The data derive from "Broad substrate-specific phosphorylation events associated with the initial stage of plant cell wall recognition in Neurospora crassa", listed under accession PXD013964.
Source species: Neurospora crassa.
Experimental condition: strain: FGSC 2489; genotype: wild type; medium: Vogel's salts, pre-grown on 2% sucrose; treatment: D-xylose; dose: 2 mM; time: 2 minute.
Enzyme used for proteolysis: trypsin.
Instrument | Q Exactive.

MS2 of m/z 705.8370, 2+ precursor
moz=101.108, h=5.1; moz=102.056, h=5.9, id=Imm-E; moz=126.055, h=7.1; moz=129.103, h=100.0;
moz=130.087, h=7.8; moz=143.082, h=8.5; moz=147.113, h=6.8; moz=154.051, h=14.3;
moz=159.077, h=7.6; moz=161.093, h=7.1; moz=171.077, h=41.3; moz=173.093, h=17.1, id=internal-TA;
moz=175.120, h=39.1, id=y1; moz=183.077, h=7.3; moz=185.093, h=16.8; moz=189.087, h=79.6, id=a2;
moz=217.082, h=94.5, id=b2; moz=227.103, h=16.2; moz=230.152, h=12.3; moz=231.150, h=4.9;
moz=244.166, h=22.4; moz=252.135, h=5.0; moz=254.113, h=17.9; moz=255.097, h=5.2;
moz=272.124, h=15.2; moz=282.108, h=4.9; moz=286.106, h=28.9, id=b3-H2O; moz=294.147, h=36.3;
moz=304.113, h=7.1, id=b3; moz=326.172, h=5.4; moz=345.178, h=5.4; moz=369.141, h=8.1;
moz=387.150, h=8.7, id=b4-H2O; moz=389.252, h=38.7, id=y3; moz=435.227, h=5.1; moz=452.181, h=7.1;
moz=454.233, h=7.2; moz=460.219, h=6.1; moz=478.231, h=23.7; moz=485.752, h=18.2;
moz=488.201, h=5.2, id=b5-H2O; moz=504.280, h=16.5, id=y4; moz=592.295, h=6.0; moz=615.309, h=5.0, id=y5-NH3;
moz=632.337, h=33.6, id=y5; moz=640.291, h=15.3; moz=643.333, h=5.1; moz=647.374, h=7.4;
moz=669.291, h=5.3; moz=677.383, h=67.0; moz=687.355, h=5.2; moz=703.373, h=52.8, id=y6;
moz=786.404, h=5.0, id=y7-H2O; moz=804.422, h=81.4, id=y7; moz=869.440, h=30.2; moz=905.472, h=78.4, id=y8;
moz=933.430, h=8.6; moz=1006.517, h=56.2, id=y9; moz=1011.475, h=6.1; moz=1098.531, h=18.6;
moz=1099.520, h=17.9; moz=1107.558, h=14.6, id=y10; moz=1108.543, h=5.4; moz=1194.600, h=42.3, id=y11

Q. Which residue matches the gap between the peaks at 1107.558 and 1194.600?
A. The gap is 87.042, which matches serine (S), residue mass 87.032.

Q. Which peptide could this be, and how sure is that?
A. SESTTTTAQDTLR
Estimated probability: 99%
Alternatives: none found

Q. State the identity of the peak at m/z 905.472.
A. The peak at m/z 905.472 is the ion y8, which here means the last 8 residues (TTAQDTLR), charge 1+.